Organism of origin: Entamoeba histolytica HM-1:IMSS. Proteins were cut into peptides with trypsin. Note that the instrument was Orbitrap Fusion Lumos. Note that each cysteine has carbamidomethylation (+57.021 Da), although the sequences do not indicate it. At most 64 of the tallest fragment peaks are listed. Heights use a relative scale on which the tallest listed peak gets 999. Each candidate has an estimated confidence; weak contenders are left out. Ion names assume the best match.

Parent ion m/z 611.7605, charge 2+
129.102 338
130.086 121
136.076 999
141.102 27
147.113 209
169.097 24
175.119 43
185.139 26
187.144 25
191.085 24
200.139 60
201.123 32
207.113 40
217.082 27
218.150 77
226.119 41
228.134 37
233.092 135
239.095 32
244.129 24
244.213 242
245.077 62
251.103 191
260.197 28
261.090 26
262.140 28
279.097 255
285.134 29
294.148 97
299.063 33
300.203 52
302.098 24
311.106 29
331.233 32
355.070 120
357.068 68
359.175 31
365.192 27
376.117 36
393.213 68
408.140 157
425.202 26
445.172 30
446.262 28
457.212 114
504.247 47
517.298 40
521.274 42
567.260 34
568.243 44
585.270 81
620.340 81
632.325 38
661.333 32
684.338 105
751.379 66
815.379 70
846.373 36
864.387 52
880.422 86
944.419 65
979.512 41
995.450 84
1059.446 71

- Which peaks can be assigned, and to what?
  147.113: y1 +K
294.148: y2 +M[Oxidation]
457.212: y3 +Y
585.270: y4 +Q
684.338: y5 +V
815.379: y6 +M
944.419: y7 +E
1059.446: y8 +D
279.097: b2 +YD
408.140: b3 +E
129.102: y1-H2O
130.086: y1-NH3
393.213: y3-CH4SO
521.274: y4-CH4SO
567.260: y4-H2O
568.243: y4-NH3
620.340: y5-CH4SO
751.379: y6-CH4SO
880.422: y7-CH4SO
995.450: y8-CH4SO
261.090: b2-H2O
251.103: a2
217.082: internal DE-CO
245.077: internal DE
311.106: internal YM[Oxidation]
359.175: internal MVQ
376.117: internal DEM
136.076: Y immonium

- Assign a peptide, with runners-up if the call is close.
  YDEMVQYM[Oxidation]K [very high]
Probably co-isolated: NLHM[Oxidation]ETSESVKEEDYDADIAK/4 at m/z 610.78, with y2 218.150, b2 228.134, y3 331.233, b3 365.192, y4 446.262, y5 517.298, y6 632.325